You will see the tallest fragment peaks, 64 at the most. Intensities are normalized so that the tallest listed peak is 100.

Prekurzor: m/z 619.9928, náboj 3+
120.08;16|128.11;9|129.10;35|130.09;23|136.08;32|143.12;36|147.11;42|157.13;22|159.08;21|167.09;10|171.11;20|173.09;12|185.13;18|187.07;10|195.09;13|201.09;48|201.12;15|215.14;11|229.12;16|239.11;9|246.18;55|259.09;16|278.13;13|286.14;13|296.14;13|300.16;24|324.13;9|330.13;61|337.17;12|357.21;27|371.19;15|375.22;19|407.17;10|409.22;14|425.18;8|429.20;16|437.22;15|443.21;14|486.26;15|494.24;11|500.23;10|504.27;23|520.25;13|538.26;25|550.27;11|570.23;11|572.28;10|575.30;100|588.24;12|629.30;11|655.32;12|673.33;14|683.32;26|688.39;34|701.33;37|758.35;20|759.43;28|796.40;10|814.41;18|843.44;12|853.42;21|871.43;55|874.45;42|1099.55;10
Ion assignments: 147.11: y1 +K | 246.18: y2 +V | 375.22: y3 +E | 504.27: y4 +E | 575.30: y5 +A | 688.39: y6 +I | 759.43: y7 +A | 874.45: y8 +D | 300.16: b3 +IEG | 437.22: b4 +H | 538.26: b5 +T | 701.33: b6 +Y | 814.41: b7 +L | 871.43: b8 +G | 1099.55: b10 +ID | 550.27: b10++ | 129.10: y1-H2O | 130.09: y1-NH3 | 357.21: y3-H2O | 486.26: y4-H2O | 520.25: b5-H2O | 683.32: b6-H2O | 796.40: b7-H2O | 853.42: b8-H2O | 215.14: a2 | 409.22: a4 | 673.33: a6 | 843.44: a8 | 143.12: int LG-CO | 157.13: int AI-CO | 159.08: int EG-CO | 167.09: int GH-CO | 171.11: int LG | 173.09: int AE-CO | 185.13: int AI | 187.07: int EG | 195.09: int GH | 201.09: int AE | 201.12: int ID-CO | 229.12: int ID | 239.11: int HT | 259.09: int EE | 278.13: int GHT-H2O | 286.14: int GID | 296.14: int GHT | 324.13: int EGH | 330.13: int AEE | 371.19: int DAIA | 425.18: int EGHT | 429.20: int AEEV | 443.21: int IAEE | 136.08: Y immonium
ID: IEGHTYLGIDAIAEEVK, 0.99
Chemical formula: C83H132N20O28
Precursor mass error: +2.5 ppm
Share of listed intensity explained: 89%
Bond coverage: 14 of 16
Measured neutral mass: 1856.957 Da
Residues the ladder does not order: I1-G3

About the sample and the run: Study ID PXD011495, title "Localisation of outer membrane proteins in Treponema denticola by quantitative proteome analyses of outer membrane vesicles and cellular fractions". The sample comes from Treponema denticola ATCC 35405. The enzyme used for digestion was trypsin. The mass spectrometer used was Q Exactive, with HCD as the fragmentation method.